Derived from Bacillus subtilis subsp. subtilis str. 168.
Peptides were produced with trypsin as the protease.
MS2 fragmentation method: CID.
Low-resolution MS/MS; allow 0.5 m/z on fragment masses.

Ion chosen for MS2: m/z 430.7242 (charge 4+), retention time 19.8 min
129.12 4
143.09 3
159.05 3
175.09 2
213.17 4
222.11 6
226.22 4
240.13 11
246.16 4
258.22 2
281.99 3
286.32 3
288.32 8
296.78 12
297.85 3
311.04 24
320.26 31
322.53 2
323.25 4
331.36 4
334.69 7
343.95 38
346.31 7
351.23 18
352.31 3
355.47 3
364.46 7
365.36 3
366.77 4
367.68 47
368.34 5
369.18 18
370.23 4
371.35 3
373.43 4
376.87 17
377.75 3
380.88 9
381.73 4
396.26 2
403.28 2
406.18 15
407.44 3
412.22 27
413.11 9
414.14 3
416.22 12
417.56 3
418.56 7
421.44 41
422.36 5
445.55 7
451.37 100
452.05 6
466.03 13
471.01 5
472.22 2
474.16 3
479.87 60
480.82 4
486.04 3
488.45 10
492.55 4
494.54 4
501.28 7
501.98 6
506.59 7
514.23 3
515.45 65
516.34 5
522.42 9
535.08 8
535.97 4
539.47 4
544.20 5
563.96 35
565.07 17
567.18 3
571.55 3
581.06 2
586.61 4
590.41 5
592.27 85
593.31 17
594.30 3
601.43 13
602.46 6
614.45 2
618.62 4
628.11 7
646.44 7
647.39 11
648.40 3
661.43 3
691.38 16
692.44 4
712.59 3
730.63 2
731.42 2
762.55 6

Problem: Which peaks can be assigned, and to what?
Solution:
159.05 → imm(W)
175.09 → y1
240.13 → b2
246.16 → y2
296.78 → y4 2+
320.26 → b9 3+
343.95 → b10 3+
351.23 → b3-H2O
352.31 → b3-H2O 13C
369.18 → b3
370.23 → b3 13C
406.18 → y3
451.37 → y12 3+
479.87 → b9 2+
515.45 → b10 2+
563.96 → y10 2+
592.27 → y4
593.31 → y4 13C
691.38 → y5
692.44 → y5 13C

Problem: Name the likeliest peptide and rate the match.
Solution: (-17.03)-QKEPKGLGHAVWC(+57.02)AR
Conf.: 0.99